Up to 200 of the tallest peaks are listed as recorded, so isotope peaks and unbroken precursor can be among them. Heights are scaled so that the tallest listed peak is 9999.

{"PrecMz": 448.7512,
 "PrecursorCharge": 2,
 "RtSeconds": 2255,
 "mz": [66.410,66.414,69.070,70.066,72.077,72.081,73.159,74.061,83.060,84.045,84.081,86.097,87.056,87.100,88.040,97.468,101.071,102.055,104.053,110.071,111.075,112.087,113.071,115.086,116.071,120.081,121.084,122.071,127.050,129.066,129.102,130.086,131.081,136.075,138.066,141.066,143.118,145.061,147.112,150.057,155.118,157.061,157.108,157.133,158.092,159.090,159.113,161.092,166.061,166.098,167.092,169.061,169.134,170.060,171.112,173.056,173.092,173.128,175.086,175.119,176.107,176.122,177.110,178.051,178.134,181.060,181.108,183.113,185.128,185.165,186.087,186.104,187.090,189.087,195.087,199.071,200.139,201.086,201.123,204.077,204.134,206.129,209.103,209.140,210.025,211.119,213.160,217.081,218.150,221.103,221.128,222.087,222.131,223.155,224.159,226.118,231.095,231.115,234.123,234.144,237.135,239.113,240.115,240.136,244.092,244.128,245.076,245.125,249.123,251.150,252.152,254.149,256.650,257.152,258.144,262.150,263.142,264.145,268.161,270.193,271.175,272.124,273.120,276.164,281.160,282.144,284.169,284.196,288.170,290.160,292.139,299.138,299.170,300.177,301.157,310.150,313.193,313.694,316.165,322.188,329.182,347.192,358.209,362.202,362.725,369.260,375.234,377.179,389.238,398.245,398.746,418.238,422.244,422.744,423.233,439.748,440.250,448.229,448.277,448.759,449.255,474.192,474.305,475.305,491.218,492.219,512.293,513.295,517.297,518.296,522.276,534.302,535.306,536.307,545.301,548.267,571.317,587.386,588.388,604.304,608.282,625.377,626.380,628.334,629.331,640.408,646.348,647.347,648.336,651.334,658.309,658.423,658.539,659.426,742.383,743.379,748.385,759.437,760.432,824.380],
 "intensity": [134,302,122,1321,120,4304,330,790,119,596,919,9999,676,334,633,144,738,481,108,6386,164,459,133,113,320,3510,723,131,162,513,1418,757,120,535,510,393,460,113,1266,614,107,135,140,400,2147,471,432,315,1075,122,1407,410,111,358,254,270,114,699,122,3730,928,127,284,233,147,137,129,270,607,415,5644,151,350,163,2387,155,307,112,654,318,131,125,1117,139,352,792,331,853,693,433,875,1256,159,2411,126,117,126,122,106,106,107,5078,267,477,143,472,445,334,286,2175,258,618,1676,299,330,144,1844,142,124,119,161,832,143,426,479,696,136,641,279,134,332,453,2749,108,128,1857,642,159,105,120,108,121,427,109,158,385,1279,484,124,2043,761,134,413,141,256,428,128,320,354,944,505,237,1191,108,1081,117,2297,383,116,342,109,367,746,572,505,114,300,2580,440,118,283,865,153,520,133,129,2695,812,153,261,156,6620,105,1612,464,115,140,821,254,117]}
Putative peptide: HLAEAISR (uncertain, 50%); else GDVIHVTR (outside chance, 10%)
Peaks accounted for (first sequence):
immonium E-H2O 84.045
immonium L/I 86.097
immonium L/I iso1 87.100
immonium E 102.055
immonium H 110.071
immonium H iso1 111.075
immonium R-NH3 112.087
y1-H2O 157.108
y1-NH3 158.092
y1 175.119
y1 iso1 176.122
a2 223.155
a2 iso1 224.159
b4^2 226.118
y2-NH3 245.125
b2 251.150
b2 iso1 252.152
y2 262.150
int AEA 272.124
b3 322.188
y3-NH3 358.209
y3 375.234
precursor-H2O^2 439.748
precursor-H2O^2 iso1 440.250
y6-H2O 628.334
y6 646.348
y6 iso1 647.347
y7 759.437

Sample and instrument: Derived from Mus musculus. The sample: genotype: wild type. Proteins were subjected to digestion with trypsin. Recorded with HCD fragmentation (instrument: Q Exactive Plus).